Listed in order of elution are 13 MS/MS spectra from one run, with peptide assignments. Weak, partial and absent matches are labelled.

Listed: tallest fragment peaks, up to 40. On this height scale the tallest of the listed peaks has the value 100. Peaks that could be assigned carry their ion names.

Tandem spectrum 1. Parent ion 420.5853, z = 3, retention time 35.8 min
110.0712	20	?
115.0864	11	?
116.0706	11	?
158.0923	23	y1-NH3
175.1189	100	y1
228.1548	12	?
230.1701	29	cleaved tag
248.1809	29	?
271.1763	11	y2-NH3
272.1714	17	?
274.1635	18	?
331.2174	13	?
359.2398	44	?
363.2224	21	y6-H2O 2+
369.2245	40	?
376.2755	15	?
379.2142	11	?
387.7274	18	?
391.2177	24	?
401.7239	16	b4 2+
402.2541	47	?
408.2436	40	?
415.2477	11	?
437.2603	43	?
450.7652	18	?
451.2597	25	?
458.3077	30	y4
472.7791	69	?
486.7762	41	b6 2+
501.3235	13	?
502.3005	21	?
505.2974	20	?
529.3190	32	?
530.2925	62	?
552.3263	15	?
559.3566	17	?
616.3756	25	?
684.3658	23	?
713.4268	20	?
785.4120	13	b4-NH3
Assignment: [+229.1629]-W[+3.9949]PREGILR (prob. 35%) / another sequence or form (prob. 65%)

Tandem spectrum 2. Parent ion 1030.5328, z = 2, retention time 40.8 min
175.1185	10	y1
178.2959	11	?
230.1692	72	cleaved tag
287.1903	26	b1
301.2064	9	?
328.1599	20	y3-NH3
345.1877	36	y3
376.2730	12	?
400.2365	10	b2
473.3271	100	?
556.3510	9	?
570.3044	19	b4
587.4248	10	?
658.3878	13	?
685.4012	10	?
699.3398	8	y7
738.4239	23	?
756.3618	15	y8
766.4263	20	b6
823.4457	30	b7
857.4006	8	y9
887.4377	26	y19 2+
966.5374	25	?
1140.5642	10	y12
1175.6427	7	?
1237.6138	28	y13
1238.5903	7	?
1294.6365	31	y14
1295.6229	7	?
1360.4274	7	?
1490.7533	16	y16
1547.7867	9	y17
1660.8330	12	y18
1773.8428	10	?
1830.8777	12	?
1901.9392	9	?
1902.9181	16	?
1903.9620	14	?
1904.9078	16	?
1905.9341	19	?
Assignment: [+229.1629]-GP[+15.9949]P[+15.9949]GPVGPP[+15.9949]GLTGPAGEP[+15.9949]GR (prob. 75%) / another sequence or form (prob. 25%)

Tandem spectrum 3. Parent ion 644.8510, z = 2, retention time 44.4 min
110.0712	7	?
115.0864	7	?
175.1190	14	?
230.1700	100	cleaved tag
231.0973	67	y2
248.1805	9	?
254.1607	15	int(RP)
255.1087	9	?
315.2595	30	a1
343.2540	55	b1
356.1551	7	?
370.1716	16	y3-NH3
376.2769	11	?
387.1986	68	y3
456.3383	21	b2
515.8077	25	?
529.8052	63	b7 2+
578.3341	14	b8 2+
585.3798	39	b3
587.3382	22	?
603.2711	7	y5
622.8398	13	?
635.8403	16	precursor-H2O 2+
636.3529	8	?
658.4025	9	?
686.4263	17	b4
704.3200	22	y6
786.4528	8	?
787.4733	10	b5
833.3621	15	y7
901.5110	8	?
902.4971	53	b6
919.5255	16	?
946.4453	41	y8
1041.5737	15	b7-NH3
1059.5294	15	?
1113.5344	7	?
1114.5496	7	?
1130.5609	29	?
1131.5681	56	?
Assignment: [+229.1629]-LLETTDRPD (prob. 99%)
Elemental formula: C52[13C]4H94N13[15N]O20 | Mass error: +0.1 ppm | Bond coverage: 8 of 8

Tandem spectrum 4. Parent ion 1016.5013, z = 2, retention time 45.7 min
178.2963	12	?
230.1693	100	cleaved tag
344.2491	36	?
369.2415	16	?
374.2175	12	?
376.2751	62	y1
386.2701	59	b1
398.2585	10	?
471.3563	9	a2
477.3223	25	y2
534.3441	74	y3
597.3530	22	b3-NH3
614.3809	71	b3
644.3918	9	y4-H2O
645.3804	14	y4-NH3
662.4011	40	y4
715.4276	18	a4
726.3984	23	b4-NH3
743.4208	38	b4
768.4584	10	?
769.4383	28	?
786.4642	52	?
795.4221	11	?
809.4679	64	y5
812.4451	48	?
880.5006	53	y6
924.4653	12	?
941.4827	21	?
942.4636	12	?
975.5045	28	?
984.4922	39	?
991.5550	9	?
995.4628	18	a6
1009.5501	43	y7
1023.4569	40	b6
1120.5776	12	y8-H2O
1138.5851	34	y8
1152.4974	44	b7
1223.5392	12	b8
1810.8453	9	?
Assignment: [+229.1629]-RLDEC[+47.9847]EEAFQGTK[+229.1629] (prob. 90%)
Elemental formula: C79[13C]8H140N20[15N]2O31S | Mass error: -5.1 ppm | Bond coverage: 11 of 12 | Species: Homo sapiens

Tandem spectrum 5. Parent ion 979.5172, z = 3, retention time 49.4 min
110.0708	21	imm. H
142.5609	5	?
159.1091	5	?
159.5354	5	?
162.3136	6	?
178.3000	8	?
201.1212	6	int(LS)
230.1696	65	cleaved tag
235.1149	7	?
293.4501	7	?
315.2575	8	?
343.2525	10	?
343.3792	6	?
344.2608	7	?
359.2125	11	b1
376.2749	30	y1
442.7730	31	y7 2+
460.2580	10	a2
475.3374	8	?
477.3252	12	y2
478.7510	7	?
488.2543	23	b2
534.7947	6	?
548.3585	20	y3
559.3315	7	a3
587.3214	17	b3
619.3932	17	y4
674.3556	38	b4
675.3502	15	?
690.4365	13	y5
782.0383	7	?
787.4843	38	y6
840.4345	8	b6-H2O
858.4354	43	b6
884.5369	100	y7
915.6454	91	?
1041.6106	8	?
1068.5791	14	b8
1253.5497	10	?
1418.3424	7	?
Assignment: [+229.1629]-EEVSPSPLSSSTVEGAQHPPAAATK[+229.1629] with an M+1 precursor (prob. 98%)
Elemental formula: C121[13C]8H209N31[15N]2O44 | Bond coverage: 13 of 24 | Species: Mus musculus

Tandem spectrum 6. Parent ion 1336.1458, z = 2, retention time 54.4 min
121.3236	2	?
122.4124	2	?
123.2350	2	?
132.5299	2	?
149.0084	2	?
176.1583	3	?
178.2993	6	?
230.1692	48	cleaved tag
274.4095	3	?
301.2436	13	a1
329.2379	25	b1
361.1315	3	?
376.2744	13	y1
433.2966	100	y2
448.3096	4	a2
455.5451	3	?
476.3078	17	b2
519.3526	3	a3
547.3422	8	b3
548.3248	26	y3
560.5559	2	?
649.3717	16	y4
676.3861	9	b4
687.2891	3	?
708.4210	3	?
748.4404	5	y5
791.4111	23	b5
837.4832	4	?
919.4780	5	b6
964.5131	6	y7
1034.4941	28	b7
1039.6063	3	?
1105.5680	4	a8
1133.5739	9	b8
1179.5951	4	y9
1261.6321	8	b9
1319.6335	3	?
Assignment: [+229.1629]-VFAEDQDVQC[+57.0215]ASQSEVTN[+0.9840]GK[+229.1629] (prob. 99%)
Elemental formula: C106[13C]8H181N27[15N]2O42S | Mass error: -2.9 ppm | Bond coverage: 16 of 19 | Species: Mus musculus

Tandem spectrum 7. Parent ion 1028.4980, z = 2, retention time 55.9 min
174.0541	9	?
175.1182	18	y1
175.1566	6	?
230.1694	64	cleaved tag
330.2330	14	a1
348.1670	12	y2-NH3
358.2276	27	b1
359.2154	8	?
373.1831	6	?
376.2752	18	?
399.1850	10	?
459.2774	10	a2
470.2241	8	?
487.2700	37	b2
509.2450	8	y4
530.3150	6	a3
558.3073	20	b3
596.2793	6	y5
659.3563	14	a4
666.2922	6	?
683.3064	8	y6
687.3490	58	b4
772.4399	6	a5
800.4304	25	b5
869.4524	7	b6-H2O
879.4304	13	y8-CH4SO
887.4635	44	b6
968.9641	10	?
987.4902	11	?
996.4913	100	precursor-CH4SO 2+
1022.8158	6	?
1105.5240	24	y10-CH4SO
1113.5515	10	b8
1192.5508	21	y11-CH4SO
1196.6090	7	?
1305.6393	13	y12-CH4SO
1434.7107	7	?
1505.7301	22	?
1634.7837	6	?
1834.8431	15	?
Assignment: [+229.1629]-QEAELSPEM[+15.9949]ISSGSW[+3.9949]R (prob. 90%)
Elemental formula: C83[13C]4H139N22[15N]O32S | Mass error: +1.6 ppm | Bond coverage: 11 of 15 | Species: Mus musculus

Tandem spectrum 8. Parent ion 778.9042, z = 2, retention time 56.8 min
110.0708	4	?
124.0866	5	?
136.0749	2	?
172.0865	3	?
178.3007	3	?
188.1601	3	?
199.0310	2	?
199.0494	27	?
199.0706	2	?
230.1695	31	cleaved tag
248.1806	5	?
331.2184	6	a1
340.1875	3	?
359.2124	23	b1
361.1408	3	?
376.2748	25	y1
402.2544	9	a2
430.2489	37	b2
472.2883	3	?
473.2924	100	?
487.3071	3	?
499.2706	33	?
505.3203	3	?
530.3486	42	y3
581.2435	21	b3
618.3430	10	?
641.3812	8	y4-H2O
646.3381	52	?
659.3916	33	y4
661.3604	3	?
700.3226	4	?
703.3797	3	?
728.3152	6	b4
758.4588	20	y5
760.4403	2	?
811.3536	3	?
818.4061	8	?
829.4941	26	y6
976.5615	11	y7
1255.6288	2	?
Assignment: [+229.1629]-EAC[+47.9847]FAVEGPK[+229.1629] (prob. 90%)
Elemental formula: C62[13C]8H111N13[15N]2O22S | Mass error: -1.2 ppm | Bond coverage: 8 of 9 | Species: Bos taurus

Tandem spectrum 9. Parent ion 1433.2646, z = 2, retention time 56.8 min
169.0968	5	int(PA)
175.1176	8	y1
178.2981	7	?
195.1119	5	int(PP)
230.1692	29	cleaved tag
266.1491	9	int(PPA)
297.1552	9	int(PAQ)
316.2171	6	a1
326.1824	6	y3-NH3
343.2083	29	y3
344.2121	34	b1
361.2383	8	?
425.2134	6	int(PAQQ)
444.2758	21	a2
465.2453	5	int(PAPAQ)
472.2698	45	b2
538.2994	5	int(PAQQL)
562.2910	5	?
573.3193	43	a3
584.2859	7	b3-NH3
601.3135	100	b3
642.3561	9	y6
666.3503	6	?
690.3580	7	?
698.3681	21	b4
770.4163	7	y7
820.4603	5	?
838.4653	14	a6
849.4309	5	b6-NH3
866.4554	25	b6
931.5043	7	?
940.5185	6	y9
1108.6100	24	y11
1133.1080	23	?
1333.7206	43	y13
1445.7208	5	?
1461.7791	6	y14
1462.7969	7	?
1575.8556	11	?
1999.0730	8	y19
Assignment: [+229.1629]-NQEPPAPAQQLQPQPAAVQGLEPAR with an M+1 precursor (prob. 99%)
Elemental formula: C122[13C]4H203N36[15N]O39 | Bond coverage: 13 of 24 | Species: Mus musculus

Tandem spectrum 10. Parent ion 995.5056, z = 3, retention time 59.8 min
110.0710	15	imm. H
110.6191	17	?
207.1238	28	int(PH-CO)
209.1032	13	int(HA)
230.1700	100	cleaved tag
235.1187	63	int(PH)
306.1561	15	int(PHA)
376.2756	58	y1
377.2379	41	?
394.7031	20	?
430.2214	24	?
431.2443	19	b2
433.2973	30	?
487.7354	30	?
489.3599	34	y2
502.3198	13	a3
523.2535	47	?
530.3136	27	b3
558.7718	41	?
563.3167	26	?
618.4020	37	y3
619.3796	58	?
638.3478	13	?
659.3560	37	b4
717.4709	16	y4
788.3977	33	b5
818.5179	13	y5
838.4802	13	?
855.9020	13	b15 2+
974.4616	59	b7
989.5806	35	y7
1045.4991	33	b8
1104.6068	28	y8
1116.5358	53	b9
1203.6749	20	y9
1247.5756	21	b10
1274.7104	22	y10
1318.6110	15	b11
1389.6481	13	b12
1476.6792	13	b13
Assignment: [+229.1629]-SNVEEADAAMAASPHAVDGNTVELK[+229.1629] (prob. 99%)
Elemental formula: C120[13C]8H208N32[15N]2O45S | Mass error: -0.4 ppm | Bond coverage: 20 of 24

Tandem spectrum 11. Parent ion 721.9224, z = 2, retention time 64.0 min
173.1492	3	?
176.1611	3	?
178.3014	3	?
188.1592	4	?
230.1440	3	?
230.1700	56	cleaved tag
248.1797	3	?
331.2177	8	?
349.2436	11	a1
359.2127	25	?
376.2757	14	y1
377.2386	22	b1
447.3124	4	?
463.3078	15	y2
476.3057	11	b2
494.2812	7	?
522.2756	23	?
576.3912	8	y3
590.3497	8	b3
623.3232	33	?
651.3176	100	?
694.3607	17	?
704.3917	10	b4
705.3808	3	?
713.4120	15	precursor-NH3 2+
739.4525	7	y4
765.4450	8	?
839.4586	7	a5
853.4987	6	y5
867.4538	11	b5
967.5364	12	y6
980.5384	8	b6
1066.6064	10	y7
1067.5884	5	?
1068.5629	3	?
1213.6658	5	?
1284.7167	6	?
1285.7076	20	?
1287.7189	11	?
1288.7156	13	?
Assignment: [+229.1629]-FVNNYLSK[+229.1629] (prob. 99%)
Elemental formula: C62[13C]8H109N13[15N]2O17 | Mass error: -2.2 ppm | Bond coverage: 7 of 7

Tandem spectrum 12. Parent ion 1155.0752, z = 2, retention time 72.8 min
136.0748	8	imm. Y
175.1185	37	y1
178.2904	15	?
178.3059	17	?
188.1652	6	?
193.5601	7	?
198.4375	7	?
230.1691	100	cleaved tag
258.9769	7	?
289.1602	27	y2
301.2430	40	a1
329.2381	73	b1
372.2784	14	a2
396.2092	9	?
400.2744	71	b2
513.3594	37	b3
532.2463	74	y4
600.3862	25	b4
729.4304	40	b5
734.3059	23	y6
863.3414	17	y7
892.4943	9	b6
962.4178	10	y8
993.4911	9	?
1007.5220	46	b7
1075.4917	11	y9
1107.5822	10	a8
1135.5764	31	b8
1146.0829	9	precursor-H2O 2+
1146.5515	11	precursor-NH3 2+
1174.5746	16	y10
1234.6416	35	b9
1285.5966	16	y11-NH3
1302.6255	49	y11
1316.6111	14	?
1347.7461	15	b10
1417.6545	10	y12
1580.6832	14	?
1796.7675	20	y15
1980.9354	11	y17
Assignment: [+229.1629]-VALSEYDQVLVESDNENR (prob. 99%)
Elemental formula: C95[13C]4H158N25[15N]O37 | Mass error: -1.2 ppm | Bond coverage: 15 of 17

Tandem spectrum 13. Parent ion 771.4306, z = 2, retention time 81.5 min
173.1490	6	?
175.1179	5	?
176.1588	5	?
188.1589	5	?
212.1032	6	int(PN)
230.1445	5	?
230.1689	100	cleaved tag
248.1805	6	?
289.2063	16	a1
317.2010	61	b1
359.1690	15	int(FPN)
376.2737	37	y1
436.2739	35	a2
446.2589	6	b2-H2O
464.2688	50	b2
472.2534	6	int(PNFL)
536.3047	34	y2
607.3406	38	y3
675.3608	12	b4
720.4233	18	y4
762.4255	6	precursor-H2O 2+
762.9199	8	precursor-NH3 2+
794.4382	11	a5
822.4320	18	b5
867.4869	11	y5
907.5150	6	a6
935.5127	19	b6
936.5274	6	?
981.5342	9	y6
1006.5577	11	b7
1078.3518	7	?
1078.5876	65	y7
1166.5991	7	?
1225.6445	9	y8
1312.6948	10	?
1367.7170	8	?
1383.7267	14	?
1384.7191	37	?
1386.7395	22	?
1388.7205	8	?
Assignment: [+229.1629]-SFPNFLAC[+57.0215]K[+229.1629] (prob. 99%)
Elemental formula: C66[13C]8H114N14[15N]2O17S | Mass error: -0.7 ppm | Bond coverage: 8 of 8

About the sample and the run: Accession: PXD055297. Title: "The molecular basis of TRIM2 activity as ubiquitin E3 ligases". Species in the dataset: Homo sapiens and Mus musculus. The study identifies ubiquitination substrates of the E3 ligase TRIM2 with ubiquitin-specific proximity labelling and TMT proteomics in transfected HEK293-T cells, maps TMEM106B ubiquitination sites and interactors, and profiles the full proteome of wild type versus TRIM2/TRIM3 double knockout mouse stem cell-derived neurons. Conditions of this sample: method: TMT isobaric labelling, high pH reversed-phase fractionation, nanoLC-MS/MS DDA; fraction: fraction 7. The proteins had been digested by trypsin. Ions fragmented via HCD.